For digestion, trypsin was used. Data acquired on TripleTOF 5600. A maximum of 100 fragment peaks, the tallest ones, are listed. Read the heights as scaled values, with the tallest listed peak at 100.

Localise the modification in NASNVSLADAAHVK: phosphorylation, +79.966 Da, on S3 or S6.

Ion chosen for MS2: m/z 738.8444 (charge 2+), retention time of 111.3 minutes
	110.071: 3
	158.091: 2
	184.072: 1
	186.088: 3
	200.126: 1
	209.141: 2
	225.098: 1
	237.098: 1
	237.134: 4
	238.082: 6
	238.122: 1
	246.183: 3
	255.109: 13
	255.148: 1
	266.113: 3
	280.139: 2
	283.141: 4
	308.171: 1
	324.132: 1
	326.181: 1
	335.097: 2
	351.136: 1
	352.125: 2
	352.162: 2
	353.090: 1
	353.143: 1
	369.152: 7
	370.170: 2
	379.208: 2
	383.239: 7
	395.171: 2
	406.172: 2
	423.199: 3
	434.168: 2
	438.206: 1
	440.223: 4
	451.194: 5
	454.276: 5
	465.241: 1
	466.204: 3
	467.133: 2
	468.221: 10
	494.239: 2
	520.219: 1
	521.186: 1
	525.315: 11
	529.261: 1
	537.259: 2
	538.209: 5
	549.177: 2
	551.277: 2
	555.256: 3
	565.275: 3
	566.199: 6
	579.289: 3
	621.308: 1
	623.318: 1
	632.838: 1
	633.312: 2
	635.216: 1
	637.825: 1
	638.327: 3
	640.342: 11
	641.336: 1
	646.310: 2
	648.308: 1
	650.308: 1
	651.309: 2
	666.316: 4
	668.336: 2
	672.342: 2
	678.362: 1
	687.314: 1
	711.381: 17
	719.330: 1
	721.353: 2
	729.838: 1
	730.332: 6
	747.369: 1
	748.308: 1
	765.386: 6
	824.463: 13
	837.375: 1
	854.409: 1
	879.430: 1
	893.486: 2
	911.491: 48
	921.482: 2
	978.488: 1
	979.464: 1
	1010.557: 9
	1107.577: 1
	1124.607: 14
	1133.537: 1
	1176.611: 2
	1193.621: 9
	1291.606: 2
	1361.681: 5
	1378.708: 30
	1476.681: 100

Evidence: y9 at 911.491, y10 at 1010.557 and y11 at 1124.607. Fits S3. Does not fit S6. The modified residue is S3: NAS[Phospho]NVSLADAAHVK.

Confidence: 0.99
Labelled peaks: y2 +VK = 246.183; y3 +H = 383.239; y4 +A = 454.276; y5 +A = 525.315; y6 +D = 640.342; y7 +A = 711.381; y8 +L = 824.463; y9 +S = 911.491; y10 +V = 1010.557; y11 +N = 1124.607; y12 +S[Phospho] = 1291.606; y12++ = 646.310; b2 +NA = 186.088; b3 +S[Phospho] = 353.090; b4 +N = 467.133; b5 +V = 566.199; y6-NH3 = 623.318; y9-H2O = 893.486; y11-NH3 = 1107.577; y12-H3PO4 = 1193.621; y13-H3PO4++ = 632.838; b3-H3PO4 = 255.109; b4-H3PO4 = 369.152; b5-H3PO4 = 468.221; b5-NH3 = 549.177; b6-H3PO4 = 555.256; b6-H2O = 635.216; b7-H3PO4 = 668.336; b7-H2O = 748.308; b9-H3PO4 = 854.409; b12-H3PO4 = 1133.537; a2 = 158.091; p-H2O++ = 729.838; p-NH3++ = 730.332; p = 1476.681; HV-CO internal = 209.141; HV internal = 237.134; AAH internal = 280.139; AHV internal = 308.171; AAHV internal = 379.208; DAAH internal = 395.171; immonium H = 110.071